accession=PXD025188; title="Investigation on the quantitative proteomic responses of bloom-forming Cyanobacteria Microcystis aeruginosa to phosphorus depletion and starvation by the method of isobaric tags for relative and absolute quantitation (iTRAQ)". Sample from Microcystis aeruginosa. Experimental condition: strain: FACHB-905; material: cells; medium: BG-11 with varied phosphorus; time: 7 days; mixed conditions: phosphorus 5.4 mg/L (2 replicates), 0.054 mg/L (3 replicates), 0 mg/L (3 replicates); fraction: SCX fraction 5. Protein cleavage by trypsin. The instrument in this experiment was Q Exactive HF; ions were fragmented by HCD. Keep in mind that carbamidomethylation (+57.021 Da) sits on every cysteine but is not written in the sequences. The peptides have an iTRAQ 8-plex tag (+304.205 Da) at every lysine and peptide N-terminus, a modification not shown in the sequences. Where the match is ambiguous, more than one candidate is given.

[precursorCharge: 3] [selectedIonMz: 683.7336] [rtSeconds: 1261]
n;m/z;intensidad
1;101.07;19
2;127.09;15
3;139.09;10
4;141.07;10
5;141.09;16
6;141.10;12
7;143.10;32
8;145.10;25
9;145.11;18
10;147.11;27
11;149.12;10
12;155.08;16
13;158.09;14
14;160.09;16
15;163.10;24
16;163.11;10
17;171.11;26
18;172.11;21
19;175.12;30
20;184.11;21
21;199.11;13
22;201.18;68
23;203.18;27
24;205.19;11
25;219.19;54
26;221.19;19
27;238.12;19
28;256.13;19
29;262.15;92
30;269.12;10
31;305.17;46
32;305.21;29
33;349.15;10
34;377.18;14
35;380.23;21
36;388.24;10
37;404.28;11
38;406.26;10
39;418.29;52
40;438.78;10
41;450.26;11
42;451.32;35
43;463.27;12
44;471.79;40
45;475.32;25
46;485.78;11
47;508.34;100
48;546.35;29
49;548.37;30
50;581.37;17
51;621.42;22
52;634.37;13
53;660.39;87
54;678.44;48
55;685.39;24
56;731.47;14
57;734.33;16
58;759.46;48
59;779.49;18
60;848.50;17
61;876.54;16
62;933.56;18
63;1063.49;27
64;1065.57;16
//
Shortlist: {"LGANVASAQGPTGLGK": "very strong, 99%"}
Mods: only the fixed ones; Molecular formula: C75[13C]14H153N25[15N]2O27; Calculated mass: 2048.1840 Da; Cleavages seen: 12 of 15; Protein: Photosystem II CP43 reaction center protein (psbC, B0JR68); Residues: 311-326; Protein's organism: Microcystis aeruginosa; Precursor neutral mass: 2048.179 Da; Residues the ladder does not order: A6-Q9
Ion assignments: 101.07 -> immonium Q | 238.12 -> internal GPT-18 | 256.13 -> internal GPT | 305.21 -> whole tag | 418.29 -> b1 | 438.78 -> y6(2+) | 451.32 -> y1 | 475.32 -> b2 | 508.34 -> y2 | 546.35 -> b3 | 621.42 -> y3 | 660.39 -> b4 | 678.44 -> y4 | 731.47 -> a5 | 759.46 -> b5 | 779.49 -> y5 | 876.54 -> y6 | 933.56 -> y7